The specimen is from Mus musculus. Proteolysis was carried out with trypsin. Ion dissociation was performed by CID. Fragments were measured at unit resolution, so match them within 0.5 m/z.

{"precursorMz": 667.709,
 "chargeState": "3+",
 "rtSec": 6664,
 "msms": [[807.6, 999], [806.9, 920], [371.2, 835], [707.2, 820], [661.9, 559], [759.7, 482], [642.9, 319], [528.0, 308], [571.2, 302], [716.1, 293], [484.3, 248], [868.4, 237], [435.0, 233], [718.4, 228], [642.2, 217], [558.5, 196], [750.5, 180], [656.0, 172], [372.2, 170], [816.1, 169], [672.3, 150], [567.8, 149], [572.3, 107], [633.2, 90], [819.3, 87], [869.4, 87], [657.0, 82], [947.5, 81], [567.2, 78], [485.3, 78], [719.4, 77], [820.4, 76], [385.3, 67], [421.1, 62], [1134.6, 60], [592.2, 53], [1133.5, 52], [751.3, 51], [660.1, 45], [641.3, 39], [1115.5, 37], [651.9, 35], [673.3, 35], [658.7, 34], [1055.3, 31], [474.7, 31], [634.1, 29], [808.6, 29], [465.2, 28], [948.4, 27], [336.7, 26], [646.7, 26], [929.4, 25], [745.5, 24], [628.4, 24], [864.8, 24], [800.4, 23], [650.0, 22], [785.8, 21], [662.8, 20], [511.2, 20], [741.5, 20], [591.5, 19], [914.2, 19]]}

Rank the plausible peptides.
(tmt)-NTLNPVWQTFSIPVR - near certain

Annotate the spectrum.
m/z 371.2: y3
m/z 372.2: y3 13C
m/z 484.3: y4
m/z 485.3: y4 13C
m/z 528.0: b7(2+)
m/z 567.8: y9(2+)
m/z 571.2: y5
m/z 572.3: y5 13C
m/z 633.2: b9-H2O(2+)
m/z 642.2: b9(2+)
m/z 661.9: precursor-H2O(3+)
m/z 672.3: b4
m/z 673.3: b4 13C
m/z 707.2: b10-H2O(2+)
m/z 716.1: b10(2+)
m/z 718.4: y6
m/z 719.4: y6 13C
m/z 750.5: b11-H2O(2+)
m/z 759.7: b11(2+)
m/z 806.9: b12-H2O(2+)
m/z 816.1: b12(2+)
m/z 819.3: y7
m/z 868.4: b6
m/z 869.4: b6 13C
m/z 947.5: y8
m/z 948.4: y8 13C
m/z 1115.5: y9-H2O
m/z 1133.5: y9

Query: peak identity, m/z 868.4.
At m/z 868.4: b6, corresponding to the first 6 residues (NTLNPV), charge 1+.

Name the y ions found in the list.
y3, y4, y5, y6, y7, y8 and y9.

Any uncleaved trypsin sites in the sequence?
No missed cleavages.